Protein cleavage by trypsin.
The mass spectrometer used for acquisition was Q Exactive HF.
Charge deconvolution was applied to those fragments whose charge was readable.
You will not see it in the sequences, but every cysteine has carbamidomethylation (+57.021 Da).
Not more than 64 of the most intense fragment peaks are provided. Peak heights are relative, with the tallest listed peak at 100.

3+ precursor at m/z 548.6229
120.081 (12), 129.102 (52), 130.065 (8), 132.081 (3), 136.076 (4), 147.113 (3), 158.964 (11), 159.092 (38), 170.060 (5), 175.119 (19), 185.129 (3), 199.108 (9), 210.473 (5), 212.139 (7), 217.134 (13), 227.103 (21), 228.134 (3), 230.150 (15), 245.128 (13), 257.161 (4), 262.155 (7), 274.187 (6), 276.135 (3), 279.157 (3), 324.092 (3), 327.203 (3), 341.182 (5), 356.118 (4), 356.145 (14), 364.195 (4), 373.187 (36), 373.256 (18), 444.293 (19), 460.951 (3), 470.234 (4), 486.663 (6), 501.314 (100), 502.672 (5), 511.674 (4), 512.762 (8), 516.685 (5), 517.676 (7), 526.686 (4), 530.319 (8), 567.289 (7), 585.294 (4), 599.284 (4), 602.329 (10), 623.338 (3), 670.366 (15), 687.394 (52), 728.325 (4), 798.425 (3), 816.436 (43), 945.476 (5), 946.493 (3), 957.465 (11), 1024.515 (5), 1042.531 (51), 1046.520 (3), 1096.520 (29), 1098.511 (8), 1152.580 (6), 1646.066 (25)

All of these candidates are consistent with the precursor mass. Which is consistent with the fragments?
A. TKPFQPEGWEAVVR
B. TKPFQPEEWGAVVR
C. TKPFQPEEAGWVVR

(B)
Matched b and y fragment ions: 10 for A, 13 for B and 11 for C.

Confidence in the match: 99%
Fragment ions: y5+ at 501.314, y6+ at 687.394, y9+ at 1042.531, y7+ at 816.436, Imm-W at 159.092, internal-PFQ at 373.187, internal-PE at 227.103, y1+ at 175.119, y4+ at 444.293, y3+ at 373.256, y6-NH3+ at 670.366, b2+ at 230.150, internal-PEE at 356.145, internal-PF at 245.128, internal-PF-CO at 217.134, Imm-F at 120.081, b8+ at 957.465, b5+ at 602.329, internal-PE-CO at 199.108, y9-H2O++ at 512.762, b2-H2O+ at 212.139, y2+ at 274.187, y10-H2O+ at 1152.580, y8+ at 945.476, y9-H2O+ at 1024.515, b8-H2O++ at 470.234, y2-NH3+ at 257.161, internal-PFQPE at 599.284, internal-PFQPEE at 728.325, b3+ at 327.203, y7-H2O+ at 798.425, internal-GAV at 228.134, internal-FQ at 276.135